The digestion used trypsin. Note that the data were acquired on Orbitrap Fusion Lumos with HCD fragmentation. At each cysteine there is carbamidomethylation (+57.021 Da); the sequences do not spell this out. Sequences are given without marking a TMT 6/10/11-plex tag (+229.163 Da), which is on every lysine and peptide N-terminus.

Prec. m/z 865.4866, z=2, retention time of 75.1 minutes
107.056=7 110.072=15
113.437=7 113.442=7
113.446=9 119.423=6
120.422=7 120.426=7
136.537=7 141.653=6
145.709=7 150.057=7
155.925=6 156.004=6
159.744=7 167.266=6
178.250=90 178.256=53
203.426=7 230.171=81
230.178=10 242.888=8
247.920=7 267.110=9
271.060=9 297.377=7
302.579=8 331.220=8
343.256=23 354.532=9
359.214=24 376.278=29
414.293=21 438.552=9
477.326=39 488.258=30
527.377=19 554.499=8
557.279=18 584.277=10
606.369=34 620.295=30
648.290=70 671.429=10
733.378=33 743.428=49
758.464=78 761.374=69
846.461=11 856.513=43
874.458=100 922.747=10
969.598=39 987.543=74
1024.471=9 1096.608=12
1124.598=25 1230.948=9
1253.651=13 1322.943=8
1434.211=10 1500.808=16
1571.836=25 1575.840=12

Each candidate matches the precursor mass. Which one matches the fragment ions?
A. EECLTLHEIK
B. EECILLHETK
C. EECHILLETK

Candidate B, EECILLHETK. Matching b and y ions: 6 for A, 14 for B and 8 for C.

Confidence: 99%
Peak identities: b5 (874.458) | whole tag (230.171) | b6 (987.543) | b3 (648.290) | b4 (761.374) | y4 (743.428) | y5 (856.513) | y2 (477.326) | y6 (969.598) | y3 (606.369) | a4 (733.378) | b2 (488.258) | a3 (620.295) | y1 (376.278) | b7 (1124.598) | b1 (359.214) | immonium H (110.072) | b8 (1253.651) | a7 (1096.608) | a5 (846.461) | internal HE (267.110) | a1 (331.220)